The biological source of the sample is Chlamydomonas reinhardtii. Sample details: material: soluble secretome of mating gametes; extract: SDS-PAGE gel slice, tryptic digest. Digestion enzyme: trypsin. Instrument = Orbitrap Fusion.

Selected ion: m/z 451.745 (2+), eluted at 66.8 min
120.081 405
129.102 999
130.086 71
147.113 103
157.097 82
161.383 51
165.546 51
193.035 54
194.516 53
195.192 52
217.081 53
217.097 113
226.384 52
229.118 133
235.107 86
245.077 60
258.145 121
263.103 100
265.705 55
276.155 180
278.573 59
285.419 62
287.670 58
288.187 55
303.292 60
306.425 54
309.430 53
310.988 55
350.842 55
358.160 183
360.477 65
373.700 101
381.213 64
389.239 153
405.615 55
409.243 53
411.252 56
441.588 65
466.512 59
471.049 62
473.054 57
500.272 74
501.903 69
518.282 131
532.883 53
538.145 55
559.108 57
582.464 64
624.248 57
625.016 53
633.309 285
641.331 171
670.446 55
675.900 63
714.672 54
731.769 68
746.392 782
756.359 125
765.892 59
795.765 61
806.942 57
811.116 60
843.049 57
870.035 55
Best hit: GVLDEIEK - 0.99
Mods: none
Molecular formula: C39H67N9O15
Backbone bonds with an ion: 6 of 7
From protein: Uncharacterized protein (CHLRE_10g428050v5, A0A2K3D9M9)
Residues: 174-181
Order not shown by the fragments: G1-V2
Annotated peaks:
129.102 a2
746.392 y6
633.309 y5
358.160 int. LDE
276.155 y2
389.239 y3
229.118 int. LD
518.282 y4
258.145 y2-H2O
147.113 y1
373.700 y6^2
157.097 b2
500.272 y4-H2O
130.086 y1-NH3
245.077 int. DE
217.081 int. DE-CO